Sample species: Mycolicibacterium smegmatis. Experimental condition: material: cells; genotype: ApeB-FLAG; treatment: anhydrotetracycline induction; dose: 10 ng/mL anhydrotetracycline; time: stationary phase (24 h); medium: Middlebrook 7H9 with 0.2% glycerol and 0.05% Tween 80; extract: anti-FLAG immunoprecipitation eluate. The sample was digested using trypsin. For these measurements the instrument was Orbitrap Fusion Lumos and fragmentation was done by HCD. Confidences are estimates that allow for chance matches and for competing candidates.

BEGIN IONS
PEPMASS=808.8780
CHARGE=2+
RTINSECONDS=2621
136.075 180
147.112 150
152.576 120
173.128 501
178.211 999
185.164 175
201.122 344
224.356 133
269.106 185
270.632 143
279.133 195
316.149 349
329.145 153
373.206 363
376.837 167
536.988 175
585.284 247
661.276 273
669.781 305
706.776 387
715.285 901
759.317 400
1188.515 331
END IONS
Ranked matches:
#1 TVDIGGYYYPDPEK (confidence 90%)
Precursor mass error: +0.5 ppm
Intensity explained: 34%
Bond coverage: 6 of 13
From protein: Isocitrate dehydrogenase [NADP] (MSMEG_1654, A0QSZ3)
Residues the ladder does not order: T1-V2, G5-Y9, P10-D11, P12-E13
Marked peaks: 147.112 y1 | 373.206 y3 | 585.284 y5 | 1188.515 y10 | 201.122 b2 | 316.149 b3 | 173.128 a2 | 136.075 immonium Y